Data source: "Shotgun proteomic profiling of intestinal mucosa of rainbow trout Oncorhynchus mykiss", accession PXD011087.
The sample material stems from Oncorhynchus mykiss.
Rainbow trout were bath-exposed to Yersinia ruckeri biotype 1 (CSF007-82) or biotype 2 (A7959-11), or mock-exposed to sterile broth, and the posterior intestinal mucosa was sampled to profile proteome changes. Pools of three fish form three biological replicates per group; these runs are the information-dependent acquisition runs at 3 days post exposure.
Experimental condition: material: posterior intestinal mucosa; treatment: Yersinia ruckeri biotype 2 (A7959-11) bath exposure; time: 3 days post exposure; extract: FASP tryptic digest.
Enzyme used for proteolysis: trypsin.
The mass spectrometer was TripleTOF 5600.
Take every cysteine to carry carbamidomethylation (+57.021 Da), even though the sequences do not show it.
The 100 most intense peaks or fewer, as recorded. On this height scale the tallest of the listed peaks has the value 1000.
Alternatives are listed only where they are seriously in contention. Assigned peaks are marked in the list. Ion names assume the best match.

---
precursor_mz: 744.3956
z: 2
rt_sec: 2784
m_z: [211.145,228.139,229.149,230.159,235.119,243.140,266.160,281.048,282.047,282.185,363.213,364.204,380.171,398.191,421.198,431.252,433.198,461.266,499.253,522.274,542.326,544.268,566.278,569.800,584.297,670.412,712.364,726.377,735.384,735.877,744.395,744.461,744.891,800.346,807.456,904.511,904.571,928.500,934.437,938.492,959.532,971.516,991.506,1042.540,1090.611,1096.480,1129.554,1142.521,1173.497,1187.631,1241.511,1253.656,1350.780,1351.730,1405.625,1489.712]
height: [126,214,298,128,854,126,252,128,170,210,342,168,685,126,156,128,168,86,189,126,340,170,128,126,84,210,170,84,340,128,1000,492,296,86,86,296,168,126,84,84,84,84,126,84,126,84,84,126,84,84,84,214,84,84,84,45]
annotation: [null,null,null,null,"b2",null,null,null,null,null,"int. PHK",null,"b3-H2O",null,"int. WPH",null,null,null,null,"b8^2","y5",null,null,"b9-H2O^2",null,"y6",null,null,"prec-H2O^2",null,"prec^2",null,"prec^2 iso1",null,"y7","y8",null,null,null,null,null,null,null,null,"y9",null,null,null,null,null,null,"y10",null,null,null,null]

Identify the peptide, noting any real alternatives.
HPYWPHKPIAEL - almost certain

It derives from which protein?
ATP synthase peripheral stalk subunit d (A0A8K9Y662), residues 232 to 243; it is shared, with other genes numbering 3.